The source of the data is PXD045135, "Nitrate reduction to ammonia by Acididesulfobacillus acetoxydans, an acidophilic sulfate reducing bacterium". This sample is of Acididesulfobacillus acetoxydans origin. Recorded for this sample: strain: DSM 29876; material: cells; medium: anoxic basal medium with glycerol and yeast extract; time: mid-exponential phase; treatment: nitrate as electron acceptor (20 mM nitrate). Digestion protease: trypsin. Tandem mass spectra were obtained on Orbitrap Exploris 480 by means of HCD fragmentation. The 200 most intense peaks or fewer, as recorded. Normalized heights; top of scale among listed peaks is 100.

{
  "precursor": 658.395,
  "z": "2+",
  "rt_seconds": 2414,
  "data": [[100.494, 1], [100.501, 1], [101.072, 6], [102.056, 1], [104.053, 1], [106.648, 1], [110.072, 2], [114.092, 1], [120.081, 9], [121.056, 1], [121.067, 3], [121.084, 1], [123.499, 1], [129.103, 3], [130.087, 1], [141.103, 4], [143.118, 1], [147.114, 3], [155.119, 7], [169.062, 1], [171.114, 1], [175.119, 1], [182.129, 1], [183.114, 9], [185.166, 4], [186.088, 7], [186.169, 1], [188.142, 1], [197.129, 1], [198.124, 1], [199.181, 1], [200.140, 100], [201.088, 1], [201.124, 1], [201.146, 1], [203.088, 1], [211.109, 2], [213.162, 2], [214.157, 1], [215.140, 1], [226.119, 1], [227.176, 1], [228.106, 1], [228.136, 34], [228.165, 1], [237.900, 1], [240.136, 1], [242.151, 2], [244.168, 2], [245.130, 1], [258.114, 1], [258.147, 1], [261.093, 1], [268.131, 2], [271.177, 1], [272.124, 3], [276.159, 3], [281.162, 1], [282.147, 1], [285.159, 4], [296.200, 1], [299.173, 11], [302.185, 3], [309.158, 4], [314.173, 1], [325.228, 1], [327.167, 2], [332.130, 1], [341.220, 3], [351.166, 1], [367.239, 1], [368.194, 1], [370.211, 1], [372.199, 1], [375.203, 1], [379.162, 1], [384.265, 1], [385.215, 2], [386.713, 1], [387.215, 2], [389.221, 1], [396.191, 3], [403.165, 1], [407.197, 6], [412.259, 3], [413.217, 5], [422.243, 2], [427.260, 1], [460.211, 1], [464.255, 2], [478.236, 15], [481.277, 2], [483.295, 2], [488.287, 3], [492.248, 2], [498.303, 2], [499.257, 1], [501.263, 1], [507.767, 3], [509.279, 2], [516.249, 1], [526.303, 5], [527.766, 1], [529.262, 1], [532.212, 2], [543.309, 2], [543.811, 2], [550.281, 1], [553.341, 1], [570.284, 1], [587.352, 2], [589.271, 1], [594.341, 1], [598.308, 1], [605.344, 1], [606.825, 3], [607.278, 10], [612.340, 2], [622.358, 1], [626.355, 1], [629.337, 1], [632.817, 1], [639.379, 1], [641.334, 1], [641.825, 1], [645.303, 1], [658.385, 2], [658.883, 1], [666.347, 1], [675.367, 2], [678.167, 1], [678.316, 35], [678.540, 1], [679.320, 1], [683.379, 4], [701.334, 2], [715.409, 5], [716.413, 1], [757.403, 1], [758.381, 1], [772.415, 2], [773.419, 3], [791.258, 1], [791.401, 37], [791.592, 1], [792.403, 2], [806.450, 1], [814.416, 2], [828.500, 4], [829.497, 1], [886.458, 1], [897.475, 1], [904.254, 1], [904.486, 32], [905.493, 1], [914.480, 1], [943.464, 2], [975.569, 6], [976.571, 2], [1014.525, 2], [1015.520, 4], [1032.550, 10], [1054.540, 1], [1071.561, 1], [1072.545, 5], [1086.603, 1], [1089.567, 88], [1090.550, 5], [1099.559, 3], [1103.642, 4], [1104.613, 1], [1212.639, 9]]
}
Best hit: VLQFLQVLAER (prob. 90%)
PTMs: none | Molecular formula: C61H102N16O16 | Explained intensity: 9% | Bonds covered: 8 of 10 | Source protein: MarR-type HTH domain protein (DEACI_0139, A0A8S0VVH8) | Order not shown by the fragments: V1-L2, A9-E10
Peak labels:
101.07,imm. Q
102.06,imm. E
120.08,imm. F
121.08,imm. F isotope
175.12,y1
185.17,a2
186.17,a2 isotope
213.16,b2
341.22,b3
375.20,y3
488.29,b4
543.31,y9-H2O++
543.81,y9-H2O++ isotope
587.35,y5
715.41,y6
716.41,y6 isotope
828.50,b7
829.50,b7 isotope
975.57,y8
976.57,y8 isotope
1086.60,y9-NH3
1103.64,y9
Probable second peptide in the scan: NIGQLIAEAMEK (2+), giving y1 147.11, b2 228.14, y2 276.16, b3 285.16, y3 407.20, b4 413.22, y4 478.24, b5 526.30, y5 607.28, y6 678.32, y7 791.40, y8 904.49, y9 1032.55, y10 1089.57